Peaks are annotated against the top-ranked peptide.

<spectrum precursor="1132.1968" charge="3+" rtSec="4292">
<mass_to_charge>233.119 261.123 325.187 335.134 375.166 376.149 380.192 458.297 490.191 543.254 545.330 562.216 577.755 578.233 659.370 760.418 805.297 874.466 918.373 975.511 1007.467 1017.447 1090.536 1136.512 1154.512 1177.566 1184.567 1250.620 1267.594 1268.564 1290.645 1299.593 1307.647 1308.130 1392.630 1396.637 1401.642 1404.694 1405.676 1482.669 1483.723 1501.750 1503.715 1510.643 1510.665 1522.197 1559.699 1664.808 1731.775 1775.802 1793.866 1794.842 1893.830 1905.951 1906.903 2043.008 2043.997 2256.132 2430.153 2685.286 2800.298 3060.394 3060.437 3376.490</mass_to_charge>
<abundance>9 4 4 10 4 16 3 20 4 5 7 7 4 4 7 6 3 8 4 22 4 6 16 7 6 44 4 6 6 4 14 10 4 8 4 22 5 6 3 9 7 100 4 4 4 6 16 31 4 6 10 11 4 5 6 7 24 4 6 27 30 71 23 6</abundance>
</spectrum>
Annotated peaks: 458.297 y4 | 545.330 y5 | 659.370 y6 | 760.418 y7 | 874.466 y8 | 975.511 y9 | 1090.536 y10 | 1177.566 y11 | 1290.645 y12 | 1404.694 y13 | 1501.750 y14 | 1664.808 y15 | 1793.866 y16 | 2043.997 y18 | 2256.132 y20 | 1307.647 y23++ | 2685.286 y24 | 2800.298 y25 | 3060.437 y27 | 335.134 b3 | 1893.830 b16 | 1483.723 y14-H2O | 1522.197 y27-NH3++ | 261.123 internal-PY | 325.187 internal-PNL | 375.166 internal-YNP | 376.149 internal-PYD | 380.192 internal-HIE | 490.191 internal-NPYD | 543.254 internal-HIEY | 562.216 internal-PYDAD
Candidates:
#1 GYNPYDADNELVHIEYPNLSDTNTNSPTLK: secure
PTMs: none | Theoretical neutral mass: 3393.5637 Da | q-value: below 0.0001 | Protein match: Uncharacterized protein (SMACR_04500, A0A8S8ZZI4) | Taxon: Sordaria macrospora | Residues the ladder does not order: G1-N3, P4-Y5, D8-E10, L11-V12, H13-I14, P27-K30

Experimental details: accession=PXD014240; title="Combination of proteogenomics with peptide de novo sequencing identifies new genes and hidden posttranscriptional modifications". Source organism: Sordaria macrospora. The sample: strain: R19027 (wild type); genotype: wild type; genome: PRJNA391581; material: mycelium; time: 7 days; medium: BMM liquid medium; method: trypsin digestion, pH 8. The proteins were cleaved with trypsin.